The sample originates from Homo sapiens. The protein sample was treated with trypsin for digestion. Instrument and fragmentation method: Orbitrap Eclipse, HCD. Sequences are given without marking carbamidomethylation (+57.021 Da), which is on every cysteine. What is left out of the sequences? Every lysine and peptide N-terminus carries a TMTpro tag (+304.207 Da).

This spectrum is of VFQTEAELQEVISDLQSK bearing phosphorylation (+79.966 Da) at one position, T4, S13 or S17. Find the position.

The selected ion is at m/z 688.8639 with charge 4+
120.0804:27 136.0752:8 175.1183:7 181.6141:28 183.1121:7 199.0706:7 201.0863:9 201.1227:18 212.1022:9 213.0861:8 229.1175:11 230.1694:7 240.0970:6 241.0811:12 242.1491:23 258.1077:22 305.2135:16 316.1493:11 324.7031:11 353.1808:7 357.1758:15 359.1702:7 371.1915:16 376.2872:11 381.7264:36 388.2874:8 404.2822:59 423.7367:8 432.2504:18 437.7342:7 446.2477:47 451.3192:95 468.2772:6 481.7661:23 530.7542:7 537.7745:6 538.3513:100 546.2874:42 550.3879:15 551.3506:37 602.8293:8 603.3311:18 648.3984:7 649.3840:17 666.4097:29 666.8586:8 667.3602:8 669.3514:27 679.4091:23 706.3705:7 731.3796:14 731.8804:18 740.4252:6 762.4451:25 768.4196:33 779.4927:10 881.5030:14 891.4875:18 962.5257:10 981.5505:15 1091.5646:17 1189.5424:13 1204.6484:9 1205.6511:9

Compatible with y6 at 981.5505 and b7 at 1189.5424: T4. Not compatible: S13. y2 at 538.3513, y3 at 666.4097 and y6 at 981.5505 can be explained by T4 but not by S17. The modification sits at T4, so the peptide is VFQT[Phospho]EAELQEVISDLQSK.

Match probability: 99%
Assigned peaks: {"451.3192": "y1", "538.3513": "y2", "666.4097": "y3", "779.4927": "y4", "981.5505": "y6", "404.2822": "b1", "551.3506": "b2", "679.4091": "b3", "1189.5424": "b7", "648.3984": "y3-18", "649.3840": "y3-17", "324.7031": "y3-18^2", "762.4451": "b4-98", "891.4875": "b5-98", "962.5257": "b6-98", "1091.5646": "b7-98", "1204.6484": "b8-98", "376.2872": "a1", "183.1121": "internal IS-18", "201.0863": "internal EA", "201.1227": "internal IS", "229.1175": "internal EV", "240.0970": "internal QE-18", "242.1491": "internal LQ", "258.1077": "internal QE", "316.1493": "internal ISD", "353.1808": "internal ELQ-18", "357.1758": "internal QEV", "371.1915": "internal ELQ", "120.0804": "imm F", "305.2135": "whole tag", "1205.6511": "b8-98 M+1"}